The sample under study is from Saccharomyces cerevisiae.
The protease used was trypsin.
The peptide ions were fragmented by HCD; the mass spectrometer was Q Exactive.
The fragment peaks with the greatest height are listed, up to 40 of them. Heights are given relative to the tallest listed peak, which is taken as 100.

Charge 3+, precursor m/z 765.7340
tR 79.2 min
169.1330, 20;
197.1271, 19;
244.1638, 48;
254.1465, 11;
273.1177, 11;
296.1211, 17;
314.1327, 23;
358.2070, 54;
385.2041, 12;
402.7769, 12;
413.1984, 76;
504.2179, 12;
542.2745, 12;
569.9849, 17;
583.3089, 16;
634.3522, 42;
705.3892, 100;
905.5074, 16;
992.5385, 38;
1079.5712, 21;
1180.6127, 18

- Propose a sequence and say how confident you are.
  (+42.01)-SSPVIGITFGNTSSSIAYINPK
Posterior probability: 99%

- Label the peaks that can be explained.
  169.1330 -> int PV-CO; 197.1271 -> int PV; 244.1638 -> y_2; 273.1177 -> int GNT; 296.1211 -> b_3-H2O; 314.1327 -> b_3; 358.2070 -> y_3; 385.2041 -> a_4; 413.1984 -> b_4; 583.3089 -> b_6; 634.3522 -> y_5; 705.3892 -> y_6; 905.5074 -> y_8; 992.5385 -> y_9; 1079.5712 -> y_10; 1180.6127 -> y_11

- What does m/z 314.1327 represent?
  The peak at m/z 314.1327 belongs to b_3, i.e. the first 3 residues (SSP), charge 1+.